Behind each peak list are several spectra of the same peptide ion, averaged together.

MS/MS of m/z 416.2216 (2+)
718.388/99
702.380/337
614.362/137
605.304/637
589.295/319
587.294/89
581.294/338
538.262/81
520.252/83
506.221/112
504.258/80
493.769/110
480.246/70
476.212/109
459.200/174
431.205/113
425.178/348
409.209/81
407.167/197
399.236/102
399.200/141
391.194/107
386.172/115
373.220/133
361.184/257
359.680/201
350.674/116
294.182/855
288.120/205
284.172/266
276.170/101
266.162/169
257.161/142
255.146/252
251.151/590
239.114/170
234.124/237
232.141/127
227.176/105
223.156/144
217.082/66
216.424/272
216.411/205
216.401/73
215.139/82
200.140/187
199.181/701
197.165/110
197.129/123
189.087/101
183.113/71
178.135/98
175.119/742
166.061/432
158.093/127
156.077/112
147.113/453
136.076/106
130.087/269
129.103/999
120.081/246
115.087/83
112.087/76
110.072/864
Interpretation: IHTADFK (99%)
Mods: none
Elemental formula: C38H58N10O11
Theoretical neutral mass: 830.4287 Da
What each peak is:
110.072 H immonium
120.081 F immonium
129.103 y1-18
130.087 y1-17
147.113 y1
223.156 a2
251.151 b2
276.170 y2-18
288.120 TAD internal
294.182 y2
350.674 y6-18(2+)
359.680 y6(2+)
391.194 y3-18
409.209 y3
425.178 HTAD internal
480.246 y4
520.252 b5-18
538.262 b5
581.294 y5

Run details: The biological material was derived from Escherichia coli. Ions fragmented via HCD.